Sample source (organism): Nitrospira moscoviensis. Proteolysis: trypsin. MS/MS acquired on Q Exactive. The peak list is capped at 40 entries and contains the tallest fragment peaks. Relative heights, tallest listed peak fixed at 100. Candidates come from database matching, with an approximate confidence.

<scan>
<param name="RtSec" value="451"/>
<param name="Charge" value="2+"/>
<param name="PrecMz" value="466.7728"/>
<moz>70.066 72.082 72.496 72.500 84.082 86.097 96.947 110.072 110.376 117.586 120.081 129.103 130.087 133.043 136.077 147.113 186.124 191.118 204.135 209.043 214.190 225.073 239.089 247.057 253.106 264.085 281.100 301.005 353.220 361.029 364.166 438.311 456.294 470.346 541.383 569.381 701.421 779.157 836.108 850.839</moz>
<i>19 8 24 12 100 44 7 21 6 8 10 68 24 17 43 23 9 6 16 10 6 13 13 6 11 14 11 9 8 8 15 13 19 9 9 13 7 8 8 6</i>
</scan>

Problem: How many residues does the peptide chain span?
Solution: Length: 8 residues.

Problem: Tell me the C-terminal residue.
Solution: K = lysine.

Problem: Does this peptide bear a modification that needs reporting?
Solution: The answer is yes: carbamidomethylation on C6.

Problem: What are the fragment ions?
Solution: 147.113 y1, 204.135 y2, 364.166 y3, 456.294 b4, 569.381 b5, 129.103 y1-H2O, 130.087 y1-NH3, 186.124 y2-H2O, 541.383 a5, 72.082 immonium V, 84.082 immonium K-NH3, 86.097 immonium L/I, 133.043 immonium C(cam)

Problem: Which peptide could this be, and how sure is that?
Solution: RVTVLC[Carbamidomethyl]GK, high, 98%

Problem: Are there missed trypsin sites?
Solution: Missed cleavage count: 1; located after R1.

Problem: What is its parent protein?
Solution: Bifunctional NAD(P)H-hydrate repair enzyme (nnr, A0A0K2GIS6), residues 51 to 58.

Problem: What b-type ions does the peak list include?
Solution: b4 and b5.

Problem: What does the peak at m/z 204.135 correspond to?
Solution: At m/z 204.135: y2, corresponding to the last 2 residues (GK), charge 1+.